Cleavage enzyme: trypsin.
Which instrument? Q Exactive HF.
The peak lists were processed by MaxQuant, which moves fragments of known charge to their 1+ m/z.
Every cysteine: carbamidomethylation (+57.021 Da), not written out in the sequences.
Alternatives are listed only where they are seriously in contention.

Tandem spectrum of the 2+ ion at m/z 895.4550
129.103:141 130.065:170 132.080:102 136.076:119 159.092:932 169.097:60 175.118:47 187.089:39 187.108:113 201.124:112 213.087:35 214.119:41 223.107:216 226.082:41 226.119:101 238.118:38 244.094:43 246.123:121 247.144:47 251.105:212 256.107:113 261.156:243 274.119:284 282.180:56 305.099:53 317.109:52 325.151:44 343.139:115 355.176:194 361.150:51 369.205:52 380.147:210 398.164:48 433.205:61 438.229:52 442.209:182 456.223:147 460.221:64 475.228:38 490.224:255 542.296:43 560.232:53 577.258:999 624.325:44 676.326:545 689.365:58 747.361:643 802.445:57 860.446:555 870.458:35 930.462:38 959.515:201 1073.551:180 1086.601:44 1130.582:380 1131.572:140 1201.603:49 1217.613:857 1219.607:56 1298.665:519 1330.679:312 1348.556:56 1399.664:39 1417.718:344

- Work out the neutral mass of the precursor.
  The value is 1788.895 Da, the product of (m/z − 1.00728) and 2.

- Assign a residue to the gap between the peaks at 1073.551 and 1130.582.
  The observed gap, 57.031, agrees with the residue mass of glycine (G), 57.021.

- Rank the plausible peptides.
  VSWSLSGNVLAVSGGDNK (very strong, 99%)

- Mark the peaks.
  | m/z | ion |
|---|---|
| 129.10 | y1-H2O |
| 159.09 | imm W |
| 169.10 | b2-H2O |
| 187.11 | b2 |
| 201.12 | internal SL |
| 214.12 | internal NV |
| 246.12 | internal SW-CO |
| 256.11 | internal SW-H2O |
| 261.16 | y2 |
| 274.12 | internal SW |
| 317.11 | internal SGGD |
| 343.14 | internal SWS-H2O |
| 355.18 | b3-H2O |
| 361.15 | internal SWS |
| 433.21 | y4 |
| 442.21 | b4-H2O |
| 460.22 | b4 |
| 490.22 | y5 |
| 560.23 | y6-NH3 |
| 577.26 | y6 |
| 676.33 | y7 |
| 747.36 | y8 |
| 860.45 | y9 |
| 930.46 | b9 |
| 959.52 | y10 |
| 1073.55 | y11 |
| 1130.58 | y12 |
| 1217.61 | y13 |
| 1330.68 | y14 |
| 1417.72 | y15 |

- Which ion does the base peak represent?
  That's y6 at m/z 577.258, in other words the last 6 residues (SGGDNK), charge 1+.

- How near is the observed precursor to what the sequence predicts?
  The m/z should be 895.4576 in theory, so the error is -2.9 ppm.

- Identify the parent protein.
  Protein transport protein SEC13 (BJF96_g3042, A0A2J8EPU7), residues 265 to 282.